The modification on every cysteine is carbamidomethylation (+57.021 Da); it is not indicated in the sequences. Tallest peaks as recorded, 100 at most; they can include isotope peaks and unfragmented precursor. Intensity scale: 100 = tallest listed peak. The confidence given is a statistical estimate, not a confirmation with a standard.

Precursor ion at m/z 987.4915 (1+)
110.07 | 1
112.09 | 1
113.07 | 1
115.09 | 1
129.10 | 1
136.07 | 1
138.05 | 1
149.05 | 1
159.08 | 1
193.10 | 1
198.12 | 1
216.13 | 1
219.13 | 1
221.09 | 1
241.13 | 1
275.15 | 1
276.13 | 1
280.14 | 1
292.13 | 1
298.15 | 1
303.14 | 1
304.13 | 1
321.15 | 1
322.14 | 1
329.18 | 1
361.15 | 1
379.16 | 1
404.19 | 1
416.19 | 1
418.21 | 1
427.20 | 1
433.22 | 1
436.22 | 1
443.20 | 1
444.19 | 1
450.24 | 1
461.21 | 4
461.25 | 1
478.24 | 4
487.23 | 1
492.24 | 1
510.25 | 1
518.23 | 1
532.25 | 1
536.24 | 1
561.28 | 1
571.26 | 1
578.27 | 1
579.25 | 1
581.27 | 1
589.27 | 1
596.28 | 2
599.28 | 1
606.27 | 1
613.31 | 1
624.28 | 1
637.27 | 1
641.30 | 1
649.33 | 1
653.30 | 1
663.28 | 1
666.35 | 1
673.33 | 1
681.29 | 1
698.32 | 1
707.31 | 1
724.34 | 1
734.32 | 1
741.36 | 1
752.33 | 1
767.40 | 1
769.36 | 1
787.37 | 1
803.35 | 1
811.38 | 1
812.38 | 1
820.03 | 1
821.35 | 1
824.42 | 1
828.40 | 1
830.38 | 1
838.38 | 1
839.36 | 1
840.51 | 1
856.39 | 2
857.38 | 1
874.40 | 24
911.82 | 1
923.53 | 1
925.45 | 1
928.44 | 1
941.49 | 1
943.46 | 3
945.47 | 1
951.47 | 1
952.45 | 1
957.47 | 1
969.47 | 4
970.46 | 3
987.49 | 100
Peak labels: 219.13 y2 +SL; 510.25 y5 +YGA; 666.35 y6 +R; 767.40 y7 +T; 824.42 y8 +G; 221.09 b2 +YG; 322.14 b3 +T; 478.24 b4 +R; 641.30 b5 +Y; 698.32 b6 +G; 769.36 b7 +A; 856.39 b8 +S; 329.18 y4-H2O; 492.24 y5-H2O; 649.33 y6-NH3; 461.21 b4-NH3; 624.28 b5-NH3; 681.29 b6-NH3; 752.33 b7-NH3; 838.38 b8-H2O; 839.36 b8-NH3; 193.10 a2; 450.24 a4; 613.31 a5; 741.36 a7; 828.40 a8; 969.47 precursor-H2O; 970.46 precursor-NH3; 987.49 precursor; 292.13 internal YGA; 379.16 internal YGAS; 112.09 Imm-R-NH3; 136.07 Imm-Y
Hits:
- YGTRYGASL (confidence 99%)
PTMs: none
Theoretical neutral mass: 986.4821 Da
Mass error: +2.1 ppm
Backbone bonds with an ion: 8 of 8
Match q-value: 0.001
Protein match: Large ribosomal subunit protein eL43 (RPL37A, P61513)
Protein positions: 14-22
Order not fixed by the main ion series: none

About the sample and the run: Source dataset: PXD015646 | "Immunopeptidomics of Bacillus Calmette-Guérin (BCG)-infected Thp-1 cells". Sample details: organism: Homo sapiens infected with Mycobacterium bovis BCG; strain: THP-1; material: macrophage-like cells (PMA-differentiated); treatment: infection with BCG-GFP; extract: HLA class I-bound peptides (W6/32 immunoprecipitation); fraction: pooled even HPLC fractions. Take into account that no protease digestion was applied to these peptides. The measurements were made on Orbitrap Fusion Lumos.